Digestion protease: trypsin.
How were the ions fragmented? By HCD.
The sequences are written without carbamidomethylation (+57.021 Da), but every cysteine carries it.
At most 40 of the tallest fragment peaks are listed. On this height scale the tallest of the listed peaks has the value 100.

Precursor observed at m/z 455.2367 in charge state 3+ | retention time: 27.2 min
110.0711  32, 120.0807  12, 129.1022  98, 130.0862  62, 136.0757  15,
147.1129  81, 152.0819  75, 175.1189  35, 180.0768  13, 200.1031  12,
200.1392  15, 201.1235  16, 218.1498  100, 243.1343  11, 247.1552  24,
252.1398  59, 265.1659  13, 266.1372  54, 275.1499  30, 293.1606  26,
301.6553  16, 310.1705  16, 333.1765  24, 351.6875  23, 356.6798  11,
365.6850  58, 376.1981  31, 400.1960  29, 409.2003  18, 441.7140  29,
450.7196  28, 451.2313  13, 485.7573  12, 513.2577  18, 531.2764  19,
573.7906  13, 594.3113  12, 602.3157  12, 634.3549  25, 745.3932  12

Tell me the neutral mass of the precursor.
The value is 1362.688 Da, the product of (m/z − 1.00728) and 3.

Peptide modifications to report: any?
Yes, the peptide bears acetylation on the N-terminus.

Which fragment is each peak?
{"y1 +K": 147.1129, "y2 +A": 218.1498, "y3 +D": 333.1765, "b1 +(ac)-H": 180.0768, "b2 +L": 293.1606, "b4++ +TH": 266.1372, "b5++ +A": 301.6553, "b6++ +Q": 365.6850, "b7++ +S": 409.2003, "y1-H2O": 129.1022, "y1-NH3": 130.0862, "y2-H2O": 200.1392, "y2-NH3": 201.1235, "b2-H2O": 275.1499, "b3-H2O": 376.1981, "b4-H2O": 513.2577, "b6-H2O++": 356.6798, "b7-H2O++": 400.1960, "b8-H2O++": 450.7196, "a1": 152.0819, "a2": 265.1659, "int AQ": 200.1031, "Imm-H": 110.0711}

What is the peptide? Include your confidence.
1. (ac)-HLTHAQSTLDAK [99%]

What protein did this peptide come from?
3-beta-hydroxysteroid-Delta(8),Delta(7)-isomerase (EBP, Q15125), residues 210 to 221.

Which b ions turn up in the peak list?
b1, b2, b4, b5, b6 and b7.

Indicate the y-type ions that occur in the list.
y1, y2 and y3.